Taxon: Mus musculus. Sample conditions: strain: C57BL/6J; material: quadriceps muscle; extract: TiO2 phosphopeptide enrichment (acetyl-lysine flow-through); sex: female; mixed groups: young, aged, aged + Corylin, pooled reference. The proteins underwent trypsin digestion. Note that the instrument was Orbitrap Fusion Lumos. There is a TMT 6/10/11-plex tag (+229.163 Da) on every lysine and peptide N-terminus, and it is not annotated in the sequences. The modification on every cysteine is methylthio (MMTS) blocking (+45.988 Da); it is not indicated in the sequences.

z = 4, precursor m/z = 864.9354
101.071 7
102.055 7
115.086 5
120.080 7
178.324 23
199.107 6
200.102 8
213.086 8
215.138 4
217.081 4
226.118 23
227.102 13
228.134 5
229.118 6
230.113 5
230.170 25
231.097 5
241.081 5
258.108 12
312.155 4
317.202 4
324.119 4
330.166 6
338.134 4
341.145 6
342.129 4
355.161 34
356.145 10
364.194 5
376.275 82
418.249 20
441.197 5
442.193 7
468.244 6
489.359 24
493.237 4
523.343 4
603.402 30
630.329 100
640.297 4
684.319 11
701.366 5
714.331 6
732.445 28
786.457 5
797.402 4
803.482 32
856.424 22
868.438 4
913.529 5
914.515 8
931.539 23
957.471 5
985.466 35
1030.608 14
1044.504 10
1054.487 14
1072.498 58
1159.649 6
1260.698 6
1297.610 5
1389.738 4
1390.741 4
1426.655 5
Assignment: STPDPEESPQELTDLAQETEVQAENIK (0.99)
Mods: only the fixed ones; Calculated monoisotopic mass: 3455.7197 Da; Error: -2.1 ppm; Intensity explained: 90%; Bond coverage: 18 of 26; Source protein: Utrophin (Utrn, E9Q6R7); Location: 2111-2137; Residues the ladder does not order: P3-D4, P5-E6, P9-Q10, L12-Q17
Ion assignments:
- immonium Q, 101.07
- immonium E, 102.06
- int(TP), 199.11
- int(AQ), 200.10
- int(PD), 213.09
- int(LT), 215.14
- int(ES), 217.08
- int(PQ), 226.12
- int(PE), 227.10
- int(VQ), 228.13
- int(DL), 229.12
- int(QE-CO), 230.11
- whole tag, 230.17
- int(ET), 231.10
- int(QE), 258.11
- int(LTD-H2O), 312.16
- b1, 317.20
- int(DPE-H2O), 324.12
- int(LTD), 330.17
- int(PEE-H2O), 338.13
- int(DPE), 342.13
- int(PQE), 355.16
- int(PEE), 356.15
- y1, 376.28
- b2, 418.25
- int(ESPQ), 442.19
- int(PQEL), 468.24
- y2, 489.36
- y3, 603.40
- b4, 630.33
- int(PQELTD), 684.32
- y4, 732.45
- y5-NH3, 786.46
- y5, 803.48
- b6, 856.42
- y6-H2O, 913.53
- y6-NH3, 914.52
- y6, 931.54
- a7, 957.47
- b7, 985.47
- y7, 1030.61
- a8, 1044.50
- b8-H2O, 1054.49
- b8, 1072.50
- y8, 1159.65
- y9, 1260.70
- b10, 1297.61
- y10, 1389.74
- y10 M+1, 1390.74
- b11, 1426.66